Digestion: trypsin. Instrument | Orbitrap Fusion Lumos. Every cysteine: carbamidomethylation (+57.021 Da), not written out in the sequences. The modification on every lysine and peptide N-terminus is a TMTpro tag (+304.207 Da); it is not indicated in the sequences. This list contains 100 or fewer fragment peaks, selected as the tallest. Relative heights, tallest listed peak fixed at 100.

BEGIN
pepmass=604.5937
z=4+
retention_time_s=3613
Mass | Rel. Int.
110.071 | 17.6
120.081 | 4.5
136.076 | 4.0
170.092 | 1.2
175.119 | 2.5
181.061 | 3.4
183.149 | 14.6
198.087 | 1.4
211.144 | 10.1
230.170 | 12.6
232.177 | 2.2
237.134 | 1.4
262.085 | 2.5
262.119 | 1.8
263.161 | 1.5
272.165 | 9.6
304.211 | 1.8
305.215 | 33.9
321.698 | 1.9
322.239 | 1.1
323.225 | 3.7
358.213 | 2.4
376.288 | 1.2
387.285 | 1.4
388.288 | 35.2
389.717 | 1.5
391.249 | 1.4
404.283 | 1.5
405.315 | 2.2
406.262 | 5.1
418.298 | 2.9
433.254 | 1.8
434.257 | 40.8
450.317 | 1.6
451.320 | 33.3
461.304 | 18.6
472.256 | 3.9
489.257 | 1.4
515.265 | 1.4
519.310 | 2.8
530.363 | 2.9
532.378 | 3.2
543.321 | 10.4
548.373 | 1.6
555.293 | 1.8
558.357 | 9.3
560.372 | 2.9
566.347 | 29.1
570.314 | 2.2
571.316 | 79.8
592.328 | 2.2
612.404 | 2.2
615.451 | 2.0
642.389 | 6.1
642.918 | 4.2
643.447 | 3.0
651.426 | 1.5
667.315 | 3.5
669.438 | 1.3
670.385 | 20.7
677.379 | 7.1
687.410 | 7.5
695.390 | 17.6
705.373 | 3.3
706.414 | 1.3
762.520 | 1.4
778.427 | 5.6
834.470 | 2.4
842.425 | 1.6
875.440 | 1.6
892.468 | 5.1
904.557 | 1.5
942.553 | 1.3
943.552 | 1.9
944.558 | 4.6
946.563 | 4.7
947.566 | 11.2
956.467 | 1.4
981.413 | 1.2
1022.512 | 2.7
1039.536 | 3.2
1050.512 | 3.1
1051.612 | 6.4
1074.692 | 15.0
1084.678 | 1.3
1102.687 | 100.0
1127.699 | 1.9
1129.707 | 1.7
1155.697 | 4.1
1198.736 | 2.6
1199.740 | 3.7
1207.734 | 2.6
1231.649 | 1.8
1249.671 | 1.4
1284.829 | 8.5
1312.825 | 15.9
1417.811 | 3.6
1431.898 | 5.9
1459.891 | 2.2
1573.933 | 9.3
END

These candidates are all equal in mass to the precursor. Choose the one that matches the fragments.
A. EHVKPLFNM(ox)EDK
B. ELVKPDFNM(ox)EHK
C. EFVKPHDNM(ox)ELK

A, peptide EHVKPLFNM(ox)EDK. Matched b and y ions per candidate: 13 for A, 2 for B and 2 for C.

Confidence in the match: firm
Peak identities: 1102.69 b4, 571.32 b2, 434.26 b1, 305.22 intact tag, 451.32 y1, 566.35 y2, 670.39 b3, 695.39 y3, 110.07 immonium H, 1312.83 b6, 1074.69 a4, 183.15 internal-PL-CO, 543.32 a2, 211.14 internal-PL, 1573.93 b8, 1284.83 a6, 677.38 y3-H2O, 642.39 a3, 1431.90 a7, 778.43 y4-CH4SO, 892.47 y5-CH4SO, 406.26 a1, 120.08 immonium F, 472.26 internal-PLFN, 1199.74 b5, 532.38 internal-VK, 1039.54 y6-CH4SO, 643.45 internal-KPL, 530.36 internal-KP, 262.09 internal-NM(ox), 358.21 internal-PLF, 1459.89 b7, 262.12 internal-FN, 842.43 y4, 1249.67 y8-CH4SO, 237.13 internal-HV, 956.47 y5, 669.44 internal-HVK, 1084.68 b4-H2O